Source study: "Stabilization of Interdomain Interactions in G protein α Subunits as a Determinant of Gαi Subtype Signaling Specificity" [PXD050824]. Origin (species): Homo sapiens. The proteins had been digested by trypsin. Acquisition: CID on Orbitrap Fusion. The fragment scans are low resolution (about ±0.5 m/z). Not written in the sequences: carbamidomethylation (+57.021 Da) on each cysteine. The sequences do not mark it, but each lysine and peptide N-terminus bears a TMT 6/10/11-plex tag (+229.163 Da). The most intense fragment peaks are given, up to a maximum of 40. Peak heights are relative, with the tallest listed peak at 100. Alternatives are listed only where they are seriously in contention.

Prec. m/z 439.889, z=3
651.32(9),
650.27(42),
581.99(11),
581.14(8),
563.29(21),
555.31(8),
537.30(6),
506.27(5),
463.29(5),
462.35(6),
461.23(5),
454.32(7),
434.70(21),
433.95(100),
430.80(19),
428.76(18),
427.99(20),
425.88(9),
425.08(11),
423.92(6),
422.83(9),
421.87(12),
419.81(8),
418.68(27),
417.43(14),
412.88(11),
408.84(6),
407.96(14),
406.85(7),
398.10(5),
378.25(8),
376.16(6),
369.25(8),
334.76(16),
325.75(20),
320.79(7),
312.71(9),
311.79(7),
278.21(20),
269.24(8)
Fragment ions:
  563.29 y(6)
  650.27 y(7) +S
  325.75 y(7)^2
  454.32 b(2) +SH
  555.31 b(3) +T
  278.21 b(3)^2
  378.25 b(5)^2 +LS
  406.85 b(6)^2 +G
  537.30 b(3)-H2O
  334.76 b(4)^2 or y(10)^3
  433.95 precursor-H2O^3
  651.32 y(7) iso1
Candidates, best first: {"SHTLSGGCGGR": "98%"}
Intensity explained: 47%; Bonds covered: 5 of 10; Taxon: Homo sapiens; Observed mass: 1316.645 Da